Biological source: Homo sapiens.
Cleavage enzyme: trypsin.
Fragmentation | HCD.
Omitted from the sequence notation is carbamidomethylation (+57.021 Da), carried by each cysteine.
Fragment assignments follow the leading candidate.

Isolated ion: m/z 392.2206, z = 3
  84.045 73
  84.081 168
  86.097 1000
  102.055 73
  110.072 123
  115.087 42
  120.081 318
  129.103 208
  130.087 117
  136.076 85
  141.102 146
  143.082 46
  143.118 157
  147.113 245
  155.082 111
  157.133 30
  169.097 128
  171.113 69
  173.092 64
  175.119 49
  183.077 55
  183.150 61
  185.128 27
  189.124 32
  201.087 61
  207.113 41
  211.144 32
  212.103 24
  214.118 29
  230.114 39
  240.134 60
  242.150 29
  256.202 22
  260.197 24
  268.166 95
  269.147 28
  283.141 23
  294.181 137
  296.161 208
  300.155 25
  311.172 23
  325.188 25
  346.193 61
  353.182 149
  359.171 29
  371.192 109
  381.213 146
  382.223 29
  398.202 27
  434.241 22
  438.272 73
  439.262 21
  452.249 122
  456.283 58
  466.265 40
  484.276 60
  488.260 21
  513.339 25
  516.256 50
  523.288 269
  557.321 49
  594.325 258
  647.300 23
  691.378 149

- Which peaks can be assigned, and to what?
  147.11 → y1
294.18 → y2
381.21 → y3
452.25 → y4
523.29 → y5
594.33 → y6
691.38 → y7
346.19 → y7++
201.09 → b2
371.19 → b4
484.28 → b5
129.10 → y1-H2O
130.09 → y1-NH3
434.24 → y4-H2O
183.08 → b2-H2O
296.16 → b3-H2O
353.18 → b4-H2O
466.27 → b5-H2O
102.06 → a1
173.09 → a2
456.28 → a5
115.09 → int. AA-CO
141.10 → int. PA-CO
143.08 → int. AA
143.12 → int. LG-CO
157.13 → int. AL-CO
169.10 → int. PA
171.11 → int. LG
183.15 → int. IP-CO
185.13 → int. AL
211.14 → int. IP
212.10 → int. AAS-H2O
214.12 → int. AAA
230.11 → int. AAS
240.13 → int. PAA
242.15 → int. ALG
268.17 → int. GIP
311.17 → int. PAAA
398.20 → int. PAAAS
84.05 → imm E-H2O
84.08 → imm K-NH3
86.10 → imm L/I
120.08 → imm F

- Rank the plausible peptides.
  EALGIPAAASFK (99%)

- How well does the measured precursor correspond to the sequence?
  +0.5 ppm, based on a calculated m/z of 392.2204.

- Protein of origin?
  Bifunctional purine biosynthesis protein ATIC (ATIC, P31939), residues 255 to 266.